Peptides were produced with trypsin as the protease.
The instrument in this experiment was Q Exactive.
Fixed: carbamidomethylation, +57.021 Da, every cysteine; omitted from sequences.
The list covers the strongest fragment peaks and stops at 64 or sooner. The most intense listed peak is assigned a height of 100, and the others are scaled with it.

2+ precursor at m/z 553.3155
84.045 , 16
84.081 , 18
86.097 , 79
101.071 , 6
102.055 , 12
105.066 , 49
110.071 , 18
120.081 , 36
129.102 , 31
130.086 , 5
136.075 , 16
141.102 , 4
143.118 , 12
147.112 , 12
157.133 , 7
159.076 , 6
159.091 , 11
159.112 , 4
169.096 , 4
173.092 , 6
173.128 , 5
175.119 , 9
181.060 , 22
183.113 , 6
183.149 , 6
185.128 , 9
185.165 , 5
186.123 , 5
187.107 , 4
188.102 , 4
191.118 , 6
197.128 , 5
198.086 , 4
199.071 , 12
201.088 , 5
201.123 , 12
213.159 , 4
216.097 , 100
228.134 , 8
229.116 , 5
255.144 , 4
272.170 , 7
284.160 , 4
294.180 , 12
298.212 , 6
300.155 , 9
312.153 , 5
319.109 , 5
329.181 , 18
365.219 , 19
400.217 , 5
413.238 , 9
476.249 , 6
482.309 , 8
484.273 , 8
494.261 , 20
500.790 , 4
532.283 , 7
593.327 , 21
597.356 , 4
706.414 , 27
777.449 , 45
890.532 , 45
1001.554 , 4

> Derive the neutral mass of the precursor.
Neutral mass = 2 × (m/z − 1.00728) = 1104.616 Da.

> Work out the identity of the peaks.
imm E-H2O: 84.045
imm K-NH3: 84.081
imm L/I: 86.097
imm Q: 101.071
imm E: 102.055
imm F: 120.081
y1-H2O: 129.102
y1-NH3: 130.086
y1: 147.112
LA-CO internal: 157.133
EA-CO internal: 173.092
LA internal: 185.128
LV-CO internal: 185.165
a2: 188.102
b2-H2O: 198.086
b2-NH3: 199.071
EA internal: 201.088
VE-CO internal: 201.123
LV internal: 213.159
b2: 216.097
VE internal: 229.116
y2: 294.180
LAL internal: 298.212
VEA internal: 300.155
b3-NH3: 312.153
b3: 329.181
y3: 365.219
b4: 400.217
ALVE internal: 413.238
y4-H2O: 476.249
y4: 494.261
y9-H2O(2+): 500.790
y5: 593.327
y6: 706.414
y7: 777.449
y8: 890.532
y9-NH3: 1001.554

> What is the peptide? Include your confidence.
SQLALVEAFK
Chance of being right: 0.99

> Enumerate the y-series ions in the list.
y1, y2, y3, y4, y5, y6, y7 and y8.